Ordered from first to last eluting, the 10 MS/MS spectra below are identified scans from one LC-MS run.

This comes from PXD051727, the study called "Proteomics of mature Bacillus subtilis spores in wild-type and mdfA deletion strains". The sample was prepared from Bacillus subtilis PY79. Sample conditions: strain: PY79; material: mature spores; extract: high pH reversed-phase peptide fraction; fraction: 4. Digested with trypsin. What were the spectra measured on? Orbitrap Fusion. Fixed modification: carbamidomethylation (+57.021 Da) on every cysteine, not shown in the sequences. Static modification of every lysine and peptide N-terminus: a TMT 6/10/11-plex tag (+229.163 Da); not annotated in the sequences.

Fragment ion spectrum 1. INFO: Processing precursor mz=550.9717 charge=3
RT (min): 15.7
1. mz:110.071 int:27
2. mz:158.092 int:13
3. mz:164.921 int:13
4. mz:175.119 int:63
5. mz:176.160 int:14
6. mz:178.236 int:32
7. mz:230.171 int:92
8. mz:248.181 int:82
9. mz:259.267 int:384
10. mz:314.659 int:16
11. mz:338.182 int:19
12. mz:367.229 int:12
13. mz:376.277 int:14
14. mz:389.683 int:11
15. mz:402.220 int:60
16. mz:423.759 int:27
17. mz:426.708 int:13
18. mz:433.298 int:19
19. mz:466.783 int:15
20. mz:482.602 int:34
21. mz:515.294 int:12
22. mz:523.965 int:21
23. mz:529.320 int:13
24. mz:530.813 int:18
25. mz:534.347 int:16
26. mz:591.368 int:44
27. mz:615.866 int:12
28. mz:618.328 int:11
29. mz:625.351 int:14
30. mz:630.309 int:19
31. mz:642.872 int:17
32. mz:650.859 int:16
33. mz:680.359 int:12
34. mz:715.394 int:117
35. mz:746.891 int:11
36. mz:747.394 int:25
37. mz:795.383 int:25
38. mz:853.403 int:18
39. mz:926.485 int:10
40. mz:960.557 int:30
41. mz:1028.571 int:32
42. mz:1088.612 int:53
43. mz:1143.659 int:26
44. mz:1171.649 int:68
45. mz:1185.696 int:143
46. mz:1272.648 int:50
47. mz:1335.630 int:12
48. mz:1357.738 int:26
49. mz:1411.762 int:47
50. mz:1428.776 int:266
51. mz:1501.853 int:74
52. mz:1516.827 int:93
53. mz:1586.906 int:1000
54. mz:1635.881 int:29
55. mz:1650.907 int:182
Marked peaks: [(175.119, "y1"), (625.351, "y8^2"), (402.220, "b2"), (423.759, "b4^2"), (960.557, "b5"), (1088.612, "b6"), (618.328, "b7^2"), (158.092, "y1-17"), (1185.696, "y8-64"), (1171.649, "b7-64"), (1650.907, "precursor"), (230.171, "cleaved tag")]
Top hit: GDSKNQM(ox)LQR (strong, 90%)
PTMs: oxidation on M7
Chemical formula: C62[13C]8H121N19[15N]2O22S
Bond coverage: 6 of 9
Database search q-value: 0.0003
From protein: Threonine--tRNA ligase 1 (thrS, P18255)
Location: 210-219

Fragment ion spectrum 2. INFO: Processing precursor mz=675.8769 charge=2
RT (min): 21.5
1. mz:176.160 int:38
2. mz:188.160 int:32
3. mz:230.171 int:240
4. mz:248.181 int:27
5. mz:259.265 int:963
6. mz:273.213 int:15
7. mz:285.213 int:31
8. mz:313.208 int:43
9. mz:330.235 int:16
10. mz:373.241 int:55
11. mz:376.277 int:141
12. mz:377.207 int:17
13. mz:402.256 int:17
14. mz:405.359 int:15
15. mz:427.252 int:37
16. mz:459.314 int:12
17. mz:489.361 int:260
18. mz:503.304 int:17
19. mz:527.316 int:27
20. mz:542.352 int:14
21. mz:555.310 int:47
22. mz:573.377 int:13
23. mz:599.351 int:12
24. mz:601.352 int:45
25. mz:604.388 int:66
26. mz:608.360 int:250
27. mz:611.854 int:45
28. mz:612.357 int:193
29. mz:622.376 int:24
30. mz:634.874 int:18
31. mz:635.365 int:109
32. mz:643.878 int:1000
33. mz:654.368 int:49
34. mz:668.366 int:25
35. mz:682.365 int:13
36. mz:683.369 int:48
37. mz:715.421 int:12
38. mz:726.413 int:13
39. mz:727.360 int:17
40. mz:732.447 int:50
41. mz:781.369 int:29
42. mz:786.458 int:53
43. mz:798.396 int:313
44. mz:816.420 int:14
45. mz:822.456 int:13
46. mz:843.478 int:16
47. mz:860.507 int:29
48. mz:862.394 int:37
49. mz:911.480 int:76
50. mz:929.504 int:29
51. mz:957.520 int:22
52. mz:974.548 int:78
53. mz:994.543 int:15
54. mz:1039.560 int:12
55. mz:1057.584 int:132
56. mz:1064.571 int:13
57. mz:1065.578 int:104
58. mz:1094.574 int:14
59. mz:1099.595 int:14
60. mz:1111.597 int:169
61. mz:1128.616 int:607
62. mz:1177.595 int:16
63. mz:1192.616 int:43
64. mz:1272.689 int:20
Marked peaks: [(376.277, "y1"), (489.361, "y2"), (604.388, "y3"), (732.447, "y4"), (860.507, "y5"), (974.548, "y6"), (377.207, "b1"), (862.394, "b5"), (715.421, "y4-17"), (843.478, "y5-17"), (957.520, "y6-17"), (427.252, "b2-64"), (555.310, "b3-64"), (683.369, "b4-64"), (798.396, "b5-64"), (911.480, "b6-64"), (643.878, "precursor-64^2"), (230.171, "cleaved tag")]
Top hit: M(ox)NQQDIK (strong, 90%)
PTMs: oxidation on M1
Chemical formula: C51[13C]8H101N13[15N]2O18S
Bond coverage: 6 of 6
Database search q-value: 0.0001
From protein: General stress protein 26 (ydaG, P80238)
Location: 1-7

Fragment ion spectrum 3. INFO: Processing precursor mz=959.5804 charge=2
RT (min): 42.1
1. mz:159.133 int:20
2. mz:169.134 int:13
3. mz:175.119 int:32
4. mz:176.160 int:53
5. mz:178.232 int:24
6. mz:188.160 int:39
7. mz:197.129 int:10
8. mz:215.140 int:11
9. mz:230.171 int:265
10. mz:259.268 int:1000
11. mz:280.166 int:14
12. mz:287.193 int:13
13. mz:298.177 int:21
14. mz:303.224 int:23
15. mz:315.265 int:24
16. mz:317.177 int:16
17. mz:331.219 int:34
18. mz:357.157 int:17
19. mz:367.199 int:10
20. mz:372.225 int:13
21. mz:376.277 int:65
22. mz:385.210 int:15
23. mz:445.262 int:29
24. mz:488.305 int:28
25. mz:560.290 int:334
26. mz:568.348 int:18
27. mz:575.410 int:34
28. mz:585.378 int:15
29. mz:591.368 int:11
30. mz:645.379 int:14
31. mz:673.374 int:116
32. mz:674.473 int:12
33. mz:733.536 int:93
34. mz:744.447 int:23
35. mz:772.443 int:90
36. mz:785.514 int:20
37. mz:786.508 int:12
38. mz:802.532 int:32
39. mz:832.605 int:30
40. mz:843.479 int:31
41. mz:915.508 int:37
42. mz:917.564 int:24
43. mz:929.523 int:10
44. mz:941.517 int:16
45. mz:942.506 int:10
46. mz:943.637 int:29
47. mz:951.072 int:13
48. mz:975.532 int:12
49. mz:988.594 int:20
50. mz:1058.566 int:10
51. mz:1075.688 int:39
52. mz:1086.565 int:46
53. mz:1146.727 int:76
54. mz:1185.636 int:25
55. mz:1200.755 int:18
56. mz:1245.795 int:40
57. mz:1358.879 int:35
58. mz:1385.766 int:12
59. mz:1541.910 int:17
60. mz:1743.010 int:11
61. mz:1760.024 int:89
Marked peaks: [(376.277, "y1"), (733.536, "y2"), (832.605, "y3"), (1075.688, "y5"), (1146.727, "y6"), (1245.795, "y7"), (1358.879, "y8"), (331.219, "b1"), (445.262, "b2"), (560.290, "b3"), (673.374, "b4"), (772.443, "b5"), (843.479, "b6"), (1086.565, "b8"), (1185.636, "b9"), (943.637, "y4-17"), (303.224, "a1"), (645.379, "a4"), (744.447, "a5"), (1058.566, "a8"), (951.072, "precursor-17^2"), (230.171, "cleaved tag")]
Top hit: TNDLVADQVKK (very strong, 99%)
PTMs: only the fixed ones
Chemical formula: C76[13C]12H151N18[15N]3O25
Bond coverage: 9 of 10
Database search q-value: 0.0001
From protein: Triosephosphate isomerase (tpiA, P27876)
Location: 139-149

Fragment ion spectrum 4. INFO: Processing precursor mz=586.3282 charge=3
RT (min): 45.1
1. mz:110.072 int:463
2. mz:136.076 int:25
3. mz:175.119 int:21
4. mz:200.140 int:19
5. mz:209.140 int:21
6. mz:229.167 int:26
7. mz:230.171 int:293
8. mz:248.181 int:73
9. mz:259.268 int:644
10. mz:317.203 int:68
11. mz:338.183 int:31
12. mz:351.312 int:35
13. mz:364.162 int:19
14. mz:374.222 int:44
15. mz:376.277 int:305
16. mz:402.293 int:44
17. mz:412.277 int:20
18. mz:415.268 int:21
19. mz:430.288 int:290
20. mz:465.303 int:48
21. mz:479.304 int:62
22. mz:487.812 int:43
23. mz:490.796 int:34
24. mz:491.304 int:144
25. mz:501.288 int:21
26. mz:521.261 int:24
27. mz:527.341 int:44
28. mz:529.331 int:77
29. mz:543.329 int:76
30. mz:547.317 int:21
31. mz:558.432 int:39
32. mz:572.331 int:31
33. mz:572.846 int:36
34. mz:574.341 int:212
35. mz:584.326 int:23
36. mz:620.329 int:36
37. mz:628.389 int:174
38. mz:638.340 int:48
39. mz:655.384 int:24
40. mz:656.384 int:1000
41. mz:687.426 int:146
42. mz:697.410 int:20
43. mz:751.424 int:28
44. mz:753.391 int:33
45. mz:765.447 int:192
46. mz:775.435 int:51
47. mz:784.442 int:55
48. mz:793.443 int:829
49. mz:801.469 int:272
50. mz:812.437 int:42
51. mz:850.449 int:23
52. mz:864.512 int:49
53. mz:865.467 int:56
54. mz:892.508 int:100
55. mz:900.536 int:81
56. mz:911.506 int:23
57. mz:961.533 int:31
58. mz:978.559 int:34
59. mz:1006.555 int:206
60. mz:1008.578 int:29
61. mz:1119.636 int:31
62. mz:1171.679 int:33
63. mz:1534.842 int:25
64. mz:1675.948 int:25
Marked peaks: [(376.277, "y1"), (491.304, "y2"), (638.340, "y3"), (751.424, "y4"), (865.467, "y5"), (317.203, "b1"), (430.288, "b2"), (527.341, "b3"), (656.384, "b4"), (793.443, "b5"), (892.508, "b6"), (1006.555, "b7"), (1119.636, "b8"), (574.341, "y3-64"), (620.329, "y3-18"), (687.426, "y4-64"), (801.469, "y5-64"), (900.536, "y6-64"), (412.277, "b2-18"), (775.435, "b5-18"), (402.293, "a2"), (628.389, "a4"), (765.447, "a5"), (864.512, "a6"), (978.559, "a7"), (364.162, "int PEH"), (110.072, "Imm-H"), (230.171, "cleaved tag")]
Top hit: SLPEHVNLM(ox)DK (very strong, 99%)
PTMs: oxidation on M9
Chemical formula: C71[13C]8H131N17[15N]2O23S
Bond coverage: 10 of 10
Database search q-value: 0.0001
From protein: Uncharacterized protein YwhD (ywhD, P70996)
Location: 115-125

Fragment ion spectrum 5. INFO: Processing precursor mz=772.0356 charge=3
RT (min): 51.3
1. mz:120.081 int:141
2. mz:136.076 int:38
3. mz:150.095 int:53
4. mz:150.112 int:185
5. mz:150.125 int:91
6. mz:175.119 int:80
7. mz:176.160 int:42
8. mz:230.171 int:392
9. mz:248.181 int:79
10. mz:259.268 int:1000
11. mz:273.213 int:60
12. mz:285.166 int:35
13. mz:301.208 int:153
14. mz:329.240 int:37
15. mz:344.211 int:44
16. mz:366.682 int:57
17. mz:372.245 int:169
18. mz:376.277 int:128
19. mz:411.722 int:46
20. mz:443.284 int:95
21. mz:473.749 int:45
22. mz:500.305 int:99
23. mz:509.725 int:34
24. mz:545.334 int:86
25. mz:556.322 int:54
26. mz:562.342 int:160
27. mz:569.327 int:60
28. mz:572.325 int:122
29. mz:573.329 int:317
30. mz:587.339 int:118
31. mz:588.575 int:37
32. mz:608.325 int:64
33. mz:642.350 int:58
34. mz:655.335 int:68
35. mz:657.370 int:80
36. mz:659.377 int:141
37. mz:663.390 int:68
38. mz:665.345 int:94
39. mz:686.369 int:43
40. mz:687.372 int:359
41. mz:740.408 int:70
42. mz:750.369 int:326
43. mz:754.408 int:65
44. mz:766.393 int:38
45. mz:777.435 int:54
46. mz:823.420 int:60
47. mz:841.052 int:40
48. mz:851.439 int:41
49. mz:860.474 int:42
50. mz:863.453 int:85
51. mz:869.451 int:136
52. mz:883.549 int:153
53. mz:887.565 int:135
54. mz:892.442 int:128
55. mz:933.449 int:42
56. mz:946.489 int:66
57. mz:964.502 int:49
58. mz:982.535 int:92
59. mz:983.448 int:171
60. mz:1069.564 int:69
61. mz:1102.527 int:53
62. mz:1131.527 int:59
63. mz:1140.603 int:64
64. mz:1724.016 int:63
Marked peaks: [(376.277, "y1"), (562.342, "y3"), (663.390, "y4"), (777.435, "y5"), (344.211, "b1"), (608.325, "b3"), (665.345, "b4"), (766.393, "b5"), (823.420, "b6"), (983.448, "b7"), (860.474, "y6-64"), (120.081, "Imm-F"), (136.076, "Imm-Y"), (230.171, "cleaved tag")]
Top hit: NTYGTGCFM(ox)LM(ox)NTGEK (strong, 90%)
PTMs: oxidation on M9 and oxidation on M11
Chemical formula: C92[13C]8H158N22[15N]2O32S3
Bond coverage: 10 of 15
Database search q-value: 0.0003
From protein: Glycerol kinase (glpK, P18157)
Location: 262-277

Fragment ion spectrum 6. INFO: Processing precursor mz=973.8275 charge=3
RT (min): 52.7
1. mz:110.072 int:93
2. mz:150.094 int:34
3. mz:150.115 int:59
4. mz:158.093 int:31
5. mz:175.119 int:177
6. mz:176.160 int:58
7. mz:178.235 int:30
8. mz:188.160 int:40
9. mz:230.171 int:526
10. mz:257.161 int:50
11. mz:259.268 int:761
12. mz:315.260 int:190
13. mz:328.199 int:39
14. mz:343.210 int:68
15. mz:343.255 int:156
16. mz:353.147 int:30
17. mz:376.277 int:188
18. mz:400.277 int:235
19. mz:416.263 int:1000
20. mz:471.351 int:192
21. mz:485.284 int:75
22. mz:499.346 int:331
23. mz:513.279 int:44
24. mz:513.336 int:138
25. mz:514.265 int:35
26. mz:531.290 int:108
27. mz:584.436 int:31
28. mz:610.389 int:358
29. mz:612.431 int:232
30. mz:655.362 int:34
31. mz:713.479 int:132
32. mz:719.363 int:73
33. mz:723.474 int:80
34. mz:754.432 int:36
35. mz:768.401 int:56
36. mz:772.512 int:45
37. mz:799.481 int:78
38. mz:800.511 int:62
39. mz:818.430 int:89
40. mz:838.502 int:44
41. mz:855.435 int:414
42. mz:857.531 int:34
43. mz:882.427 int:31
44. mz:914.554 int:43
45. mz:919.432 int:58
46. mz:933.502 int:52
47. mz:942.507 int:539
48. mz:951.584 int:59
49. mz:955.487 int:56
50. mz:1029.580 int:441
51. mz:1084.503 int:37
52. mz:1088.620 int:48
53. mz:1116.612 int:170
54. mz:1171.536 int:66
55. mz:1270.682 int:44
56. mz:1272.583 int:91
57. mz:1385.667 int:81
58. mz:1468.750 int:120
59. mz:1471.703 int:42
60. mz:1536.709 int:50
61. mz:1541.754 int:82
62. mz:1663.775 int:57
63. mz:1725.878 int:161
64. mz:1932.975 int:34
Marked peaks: [(376.277, "y1"), (513.336, "y2"), (610.389, "y3"), (723.474, "y4"), (838.502, "y5"), (951.584, "y6"), (882.427, "b6"), (719.363, "b5-64"), (818.430, "b6-64"), (955.487, "b7-64"), (110.072, "Imm-H"), (230.171, "cleaved tag")]
Top hit: GM(ox)M(ox)TTVHSYTNDQQILDLPHK (strong, 90%)
PTMs: oxidation on M2 and oxidation on M3
Chemical formula: C120[13C]8H205N31[15N]2O40S2
Bond coverage: 7 of 20
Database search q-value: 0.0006
From protein: Glyceraldehyde-3-phosphate dehydrogenase 1 (gapA, P09124)
Location: 173-193

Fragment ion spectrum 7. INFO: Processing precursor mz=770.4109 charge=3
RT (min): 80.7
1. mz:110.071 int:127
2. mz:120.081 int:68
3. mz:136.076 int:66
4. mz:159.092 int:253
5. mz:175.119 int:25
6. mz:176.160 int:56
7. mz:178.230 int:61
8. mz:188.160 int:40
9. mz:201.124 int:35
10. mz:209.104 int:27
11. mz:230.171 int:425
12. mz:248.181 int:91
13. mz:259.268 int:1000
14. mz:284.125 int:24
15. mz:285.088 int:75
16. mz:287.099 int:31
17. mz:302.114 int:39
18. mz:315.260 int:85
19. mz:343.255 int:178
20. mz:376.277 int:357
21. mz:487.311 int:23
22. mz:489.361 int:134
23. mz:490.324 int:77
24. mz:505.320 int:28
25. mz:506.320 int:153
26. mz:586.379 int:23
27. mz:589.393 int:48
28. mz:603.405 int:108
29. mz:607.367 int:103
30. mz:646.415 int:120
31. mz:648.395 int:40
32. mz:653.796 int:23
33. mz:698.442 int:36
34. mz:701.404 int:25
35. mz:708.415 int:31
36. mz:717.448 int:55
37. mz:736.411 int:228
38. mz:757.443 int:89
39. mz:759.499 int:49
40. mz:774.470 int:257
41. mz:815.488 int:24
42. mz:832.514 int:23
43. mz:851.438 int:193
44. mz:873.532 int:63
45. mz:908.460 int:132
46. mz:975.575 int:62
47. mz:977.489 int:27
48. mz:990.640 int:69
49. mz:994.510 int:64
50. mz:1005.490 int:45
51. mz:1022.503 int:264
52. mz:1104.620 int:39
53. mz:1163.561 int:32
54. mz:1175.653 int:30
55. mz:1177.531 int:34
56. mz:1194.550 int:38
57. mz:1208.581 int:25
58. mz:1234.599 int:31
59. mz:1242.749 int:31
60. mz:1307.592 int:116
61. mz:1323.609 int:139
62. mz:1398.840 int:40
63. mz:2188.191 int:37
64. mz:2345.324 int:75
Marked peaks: [(376.277, "y1"), (489.361, "y2"), (603.405, "y3"), (717.448, "y4"), (774.470, "y5"), (873.532, "y6"), (343.255, "b1"), (506.320, "b2"), (607.367, "b3"), (736.411, "b4"), (851.438, "b5"), (908.460, "b6"), (1022.503, "b7"), (1208.581, "b8"), (1323.609, "b9"), (586.379, "y3-17"), (757.443, "y5-17"), (315.260, "a1"), (708.415, "a4"), (994.510, "a7"), (287.099, "int DGN"), (302.114, "int WD"), (136.076, "Imm-Y"), (159.092, "Imm-W"), (230.171, "cleaved tag")]
Top hit: LYTEDGNWDLVGNNLK (very strong, 99%)
PTMs: only the fixed ones
Chemical formula: C98[13C]8H163N23[15N]2O32
Bond coverage: 15 of 15
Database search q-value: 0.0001
From protein: Catalase X (katX, P94377)
Location: 149-164

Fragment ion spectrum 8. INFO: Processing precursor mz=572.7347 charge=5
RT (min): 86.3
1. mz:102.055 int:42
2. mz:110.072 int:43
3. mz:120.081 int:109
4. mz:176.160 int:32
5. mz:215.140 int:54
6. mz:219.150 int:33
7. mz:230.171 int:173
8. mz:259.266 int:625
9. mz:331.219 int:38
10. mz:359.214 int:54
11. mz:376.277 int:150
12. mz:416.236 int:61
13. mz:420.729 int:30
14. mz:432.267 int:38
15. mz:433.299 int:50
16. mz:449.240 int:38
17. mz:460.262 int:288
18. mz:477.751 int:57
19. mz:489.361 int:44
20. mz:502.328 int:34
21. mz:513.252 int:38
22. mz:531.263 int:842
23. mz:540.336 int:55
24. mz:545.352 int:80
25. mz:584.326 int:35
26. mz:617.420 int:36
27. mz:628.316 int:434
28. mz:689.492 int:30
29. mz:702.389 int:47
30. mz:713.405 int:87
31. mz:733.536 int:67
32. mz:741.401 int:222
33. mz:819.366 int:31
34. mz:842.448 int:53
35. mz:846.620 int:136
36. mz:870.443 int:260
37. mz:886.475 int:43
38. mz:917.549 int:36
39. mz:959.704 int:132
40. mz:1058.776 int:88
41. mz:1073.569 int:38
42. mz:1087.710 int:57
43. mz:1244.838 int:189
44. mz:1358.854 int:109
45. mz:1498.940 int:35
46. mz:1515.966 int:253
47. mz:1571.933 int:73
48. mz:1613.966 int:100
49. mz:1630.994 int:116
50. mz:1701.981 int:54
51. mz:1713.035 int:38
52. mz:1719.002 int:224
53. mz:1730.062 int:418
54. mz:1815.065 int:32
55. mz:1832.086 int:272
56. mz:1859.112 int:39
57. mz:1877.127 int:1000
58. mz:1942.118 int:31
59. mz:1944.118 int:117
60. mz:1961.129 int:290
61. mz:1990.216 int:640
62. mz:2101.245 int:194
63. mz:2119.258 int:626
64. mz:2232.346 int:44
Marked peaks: [(376.277, "y1"), (733.536, "y2"), (846.620, "y3"), (959.704, "y4"), (1058.776, "y5"), (1244.838, "y7"), (1515.966, "y9"), (1630.994, "y10"), (1730.062, "y11"), (1877.127, "y12"), (1990.216, "y13"), (2119.258, "y14"), (2232.346, "y15"), (359.214, "b1"), (416.236, "b2"), (531.263, "b3"), (628.316, "b4"), (741.401, "b5"), (870.443, "b6"), (1498.940, "y9-17"), (1613.966, "y10-17"), (1713.035, "y11-17"), (1859.112, "y12-18"), (2101.245, "y14-18"), (513.252, "b3-18"), (331.219, "a1"), (713.405, "a5"), (842.448, "a6"), (102.055, "Imm-E"), (120.081, "Imm-F"), (230.171, "cleaved tag")]
Top hit: EGDPLEIFVDRDGEVILKK (very strong, 99%)
PTMs: only the fixed ones
Chemical formula: C121[13C]12H218N27[15N]3O38
Bond coverage: 16 of 18
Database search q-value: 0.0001
From protein: Stage V sporulation protein T (spoVT, P37554)
Location: 30-48

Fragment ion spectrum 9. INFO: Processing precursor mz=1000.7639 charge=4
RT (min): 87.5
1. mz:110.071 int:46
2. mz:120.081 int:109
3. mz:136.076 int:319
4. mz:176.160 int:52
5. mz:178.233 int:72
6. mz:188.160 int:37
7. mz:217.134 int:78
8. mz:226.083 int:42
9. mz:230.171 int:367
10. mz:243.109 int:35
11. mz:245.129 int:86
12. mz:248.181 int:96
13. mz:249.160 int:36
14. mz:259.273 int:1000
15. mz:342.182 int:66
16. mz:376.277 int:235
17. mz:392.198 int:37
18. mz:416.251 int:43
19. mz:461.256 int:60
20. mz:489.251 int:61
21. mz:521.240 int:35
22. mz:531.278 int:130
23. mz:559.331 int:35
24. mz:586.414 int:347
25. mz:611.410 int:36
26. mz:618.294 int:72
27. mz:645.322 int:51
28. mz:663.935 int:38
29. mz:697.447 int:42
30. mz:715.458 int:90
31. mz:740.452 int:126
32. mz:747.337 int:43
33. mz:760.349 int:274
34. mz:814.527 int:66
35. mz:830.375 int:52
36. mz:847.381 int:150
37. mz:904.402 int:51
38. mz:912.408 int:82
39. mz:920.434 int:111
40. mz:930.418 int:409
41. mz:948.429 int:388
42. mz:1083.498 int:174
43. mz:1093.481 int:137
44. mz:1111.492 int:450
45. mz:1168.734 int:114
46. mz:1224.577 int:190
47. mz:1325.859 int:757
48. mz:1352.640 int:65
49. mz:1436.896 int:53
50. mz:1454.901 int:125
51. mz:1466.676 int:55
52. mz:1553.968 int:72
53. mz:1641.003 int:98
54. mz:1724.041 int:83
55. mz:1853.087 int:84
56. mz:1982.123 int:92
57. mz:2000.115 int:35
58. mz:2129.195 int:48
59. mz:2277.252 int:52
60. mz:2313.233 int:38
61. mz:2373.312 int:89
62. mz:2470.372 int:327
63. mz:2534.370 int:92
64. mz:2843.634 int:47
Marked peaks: [(376.277, "y1"), (586.414, "y3"), (715.458, "y4"), (814.527, "y5"), (1325.859, "y8"), (1454.901, "y9"), (1553.968, "y10"), (1641.003, "y11"), (2534.370, "y18"), (416.251, "b1"), (531.278, "b2"), (645.322, "b3"), (760.349, "b4"), (847.381, "b5"), (948.429, "b6"), (1111.492, "b7"), (1224.577, "b8"), (1352.640, "b9"), (1466.676, "b10"), (697.447, "y4-18"), (1436.896, "y9-18"), (1724.041, "y12-64"), (1853.087, "y13-64"), (1982.123, "y14-64"), (2129.195, "y15-64"), (2373.312, "y17-64"), (2470.372, "y18-64"), (930.418, "b6-18"), (1093.481, "b7-18"), (920.434, "a6"), (1083.498, "a7"), (217.134, "int PF-28"), (243.109, "int QN"), (245.129, "int PF"), (342.182, "int PPF"), (392.198, "int PFF"), (489.251, "int PPFF"), (521.240, "int PFFE"), (611.410, "int PGKV"), (618.294, "int PPFFE"), (740.452, "int PGKVE"), (747.337, "int PPFFEE"), (120.081, "Imm-F"), (136.076, "Imm-Y"), (230.171, "cleaved tag")]
Top hit: WDNDSTYIQNPPFFEEM(ox)SVEPGKVEPLK (very strong, 99%)
PTMs: oxidation on M17
Chemical formula: C174[13C]12H278N37[15N]3O55S
Bond coverage: 18 of 27
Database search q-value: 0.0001
From protein: Aconitate hydratase A (citB, P09339)
Location: 649-676

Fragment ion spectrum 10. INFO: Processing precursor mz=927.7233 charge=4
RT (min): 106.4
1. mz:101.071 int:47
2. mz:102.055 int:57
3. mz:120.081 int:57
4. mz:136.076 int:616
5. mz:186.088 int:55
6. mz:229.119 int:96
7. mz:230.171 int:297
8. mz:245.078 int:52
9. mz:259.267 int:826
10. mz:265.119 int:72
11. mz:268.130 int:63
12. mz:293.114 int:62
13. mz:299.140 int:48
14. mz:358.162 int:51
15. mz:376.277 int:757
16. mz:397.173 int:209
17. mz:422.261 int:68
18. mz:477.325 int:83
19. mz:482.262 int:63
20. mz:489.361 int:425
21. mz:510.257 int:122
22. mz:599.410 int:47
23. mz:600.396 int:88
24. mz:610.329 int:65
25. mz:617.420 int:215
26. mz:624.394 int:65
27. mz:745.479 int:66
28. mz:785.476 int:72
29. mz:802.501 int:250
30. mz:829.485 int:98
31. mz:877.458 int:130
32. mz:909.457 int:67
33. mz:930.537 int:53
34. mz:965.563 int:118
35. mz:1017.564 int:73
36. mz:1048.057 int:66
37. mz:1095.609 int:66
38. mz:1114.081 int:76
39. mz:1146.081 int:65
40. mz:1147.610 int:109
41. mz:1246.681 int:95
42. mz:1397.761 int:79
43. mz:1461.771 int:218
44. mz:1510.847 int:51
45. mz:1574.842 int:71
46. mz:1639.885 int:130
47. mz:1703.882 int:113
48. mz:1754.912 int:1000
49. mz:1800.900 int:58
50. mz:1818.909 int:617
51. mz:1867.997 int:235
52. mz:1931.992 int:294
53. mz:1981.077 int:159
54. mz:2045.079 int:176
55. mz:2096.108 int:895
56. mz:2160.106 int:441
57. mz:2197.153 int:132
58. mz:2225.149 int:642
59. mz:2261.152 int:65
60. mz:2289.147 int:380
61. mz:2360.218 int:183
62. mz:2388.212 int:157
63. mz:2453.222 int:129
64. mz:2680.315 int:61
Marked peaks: [(376.277, "y1"), (489.361, "y2"), (617.420, "y3"), (745.479, "y4"), (802.501, "y5"), (965.563, "y6"), (909.457, "b11^2"), (599.410, "y3-18"), (600.396, "y3-17"), (785.476, "y5-17"), (358.162, "int LED"), (101.071, "Imm-Q"), (102.055, "Imm-E"), (120.081, "Imm-F"), (136.076, "Imm-Y"), (230.171, "cleaved tag")]
Top hit: M(ox)YETEGFKLEDILDEYYEYGQQIK (strong, 90%)
PTMs: oxidation on M1
Chemical formula: C161[13C]12H258N31[15N]3O53S
Bond coverage: 7 of 23
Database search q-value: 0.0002
From protein: Adenylosuccinate synthetase (purA, P29726)
Location: 174-197